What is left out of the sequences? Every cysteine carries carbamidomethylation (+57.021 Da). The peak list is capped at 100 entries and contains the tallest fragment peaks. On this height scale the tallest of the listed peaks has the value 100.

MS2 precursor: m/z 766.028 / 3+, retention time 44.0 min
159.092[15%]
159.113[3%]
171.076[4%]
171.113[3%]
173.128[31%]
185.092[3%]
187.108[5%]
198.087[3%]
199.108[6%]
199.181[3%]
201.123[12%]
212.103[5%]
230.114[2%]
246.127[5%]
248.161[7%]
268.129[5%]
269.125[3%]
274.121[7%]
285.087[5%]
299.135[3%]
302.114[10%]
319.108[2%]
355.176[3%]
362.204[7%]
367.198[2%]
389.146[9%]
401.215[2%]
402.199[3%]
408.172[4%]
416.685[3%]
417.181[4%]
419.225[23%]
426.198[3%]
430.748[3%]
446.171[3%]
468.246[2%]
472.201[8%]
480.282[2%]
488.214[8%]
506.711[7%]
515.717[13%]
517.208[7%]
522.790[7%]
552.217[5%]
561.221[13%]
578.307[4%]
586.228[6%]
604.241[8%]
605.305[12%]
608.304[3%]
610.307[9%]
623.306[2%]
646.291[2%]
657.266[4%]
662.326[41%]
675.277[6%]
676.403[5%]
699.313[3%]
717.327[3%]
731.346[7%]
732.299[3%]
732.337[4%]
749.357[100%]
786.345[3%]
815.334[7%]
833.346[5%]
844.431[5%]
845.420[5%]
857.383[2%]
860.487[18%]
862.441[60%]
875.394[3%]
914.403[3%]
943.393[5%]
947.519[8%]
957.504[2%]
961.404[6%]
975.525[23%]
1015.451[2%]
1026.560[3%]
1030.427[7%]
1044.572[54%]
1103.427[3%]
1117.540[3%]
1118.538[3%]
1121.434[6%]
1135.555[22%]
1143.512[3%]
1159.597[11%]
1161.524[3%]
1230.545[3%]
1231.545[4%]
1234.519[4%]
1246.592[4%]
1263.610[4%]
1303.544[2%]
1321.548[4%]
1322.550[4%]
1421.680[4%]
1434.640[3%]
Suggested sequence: SLPTSCASAGTQCLISGWGNTK
Conf.: 0.99
Calculated monoisotopic mass: 2295.0624 Da
Intensity explained: 60%
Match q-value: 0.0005
Source protein: Serine protease 1 (PRSS1, P00760)
Taxon: Bos taurus
Matched peaks: y2 248.161; y3 362.204; y4 419.225; y5 605.305; y6 662.326; y7 749.357; y8 862.441; y9 975.525; y10 1135.555; y11 1263.610; y13 1421.680; b2 201.123; b6 646.291; b7 717.327; b9 875.394; b12 1161.524; b13 1321.548; b14 1434.640; y4-H2O 401.215; y4-NH3 402.199; y7-H2O 731.346; y7-NH3 732.337; y8-H2O 844.431; y8-NH3 845.420; y10-H2O 1117.540; y10-NH3 1118.538; y11-NH3 1246.592; y11-H2O^2 623.306; b5-H2O 468.246; b7-H2O 699.313; b8-H2O 786.345; b9-H2O 857.383; b10-H2O 914.403; b11-H2O 1015.451; b12-H2O 1143.512; b13-H2O 1303.544; a2 173.128; internal-PT-CO 171.113; internal-PT 199.108; internal-TQ-H2O 212.103; internal-TQ 230.114; internal-CL-CO 246.127; internal-CL 274.121; internal-SCA 319.108; internal-PTSC 446.171; internal-PTSCA 517.208; internal-PTSCAS 604.241; W immonium 159.092; b13 iso1 1322.550

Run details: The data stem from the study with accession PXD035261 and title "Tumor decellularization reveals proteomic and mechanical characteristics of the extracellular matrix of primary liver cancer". This one is from Homo sapiens. Protease used: trypsin. Mass spectrometer Orbitrap Fusion Lumos, fragmentation HCD.